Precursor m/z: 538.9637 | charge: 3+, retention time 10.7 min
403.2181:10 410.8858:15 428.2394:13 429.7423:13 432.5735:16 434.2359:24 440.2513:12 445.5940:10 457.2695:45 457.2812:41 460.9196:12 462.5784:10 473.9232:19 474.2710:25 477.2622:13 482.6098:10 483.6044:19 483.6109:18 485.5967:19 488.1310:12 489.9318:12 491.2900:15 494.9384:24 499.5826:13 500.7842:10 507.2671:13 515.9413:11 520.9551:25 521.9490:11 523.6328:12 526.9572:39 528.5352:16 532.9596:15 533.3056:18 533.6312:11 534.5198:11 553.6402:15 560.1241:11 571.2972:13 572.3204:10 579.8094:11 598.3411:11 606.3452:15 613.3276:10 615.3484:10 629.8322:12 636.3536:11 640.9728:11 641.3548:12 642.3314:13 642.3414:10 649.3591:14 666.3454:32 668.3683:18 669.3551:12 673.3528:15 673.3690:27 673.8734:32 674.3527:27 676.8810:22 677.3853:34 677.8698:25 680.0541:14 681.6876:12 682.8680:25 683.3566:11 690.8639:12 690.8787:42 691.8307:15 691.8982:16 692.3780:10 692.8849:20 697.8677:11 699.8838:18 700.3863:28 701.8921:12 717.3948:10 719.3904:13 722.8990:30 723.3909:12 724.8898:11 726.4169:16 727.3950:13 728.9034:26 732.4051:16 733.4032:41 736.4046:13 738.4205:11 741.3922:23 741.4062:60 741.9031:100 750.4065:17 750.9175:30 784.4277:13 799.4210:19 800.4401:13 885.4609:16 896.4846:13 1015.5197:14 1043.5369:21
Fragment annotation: 403.22 = y4; 434.24 = b8-H2O²⁺; 440.25 = b4-NH3; 457.28 = b4; 507.27 = b9²⁺; 532.96 = p-H2O³⁺; 571.30 = y11-NH3²⁺; 579.81 = y11²⁺; 641.35 = b12-H2O²⁺; 666.35 = b6-NH3; 690.88 = b13-H2O²⁺; 699.88 = b13²⁺; 700.39 = b13²⁺ iso1; 741.41 = b14-H2O²⁺; 741.90 = b14-NH3²⁺; 750.41 = b14²⁺; 784.43 = b7; 885.46 = b8; 1043.54 = y10-H2O
Proposed sequence: QTKVPETTQKASVTP (high, 99%)
Calculated mass: 1613.8625 Da | Intensity explained: 27% | Cleavages seen: 7 of 14 | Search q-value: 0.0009 | Neutral mass: 1613.869 Da | Residues the ladder does not order: Q1-V4, P5-T7, K10-A11, S12-V13

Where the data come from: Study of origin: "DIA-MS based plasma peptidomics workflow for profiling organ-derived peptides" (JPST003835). Material from Mus musculus was analysed. Conditions of this sample: material: liver; extract: endogenous peptide extract. The peptides under study were measured in the absence of a protease digestion step. What were the spectra measured on? timsTOF HT.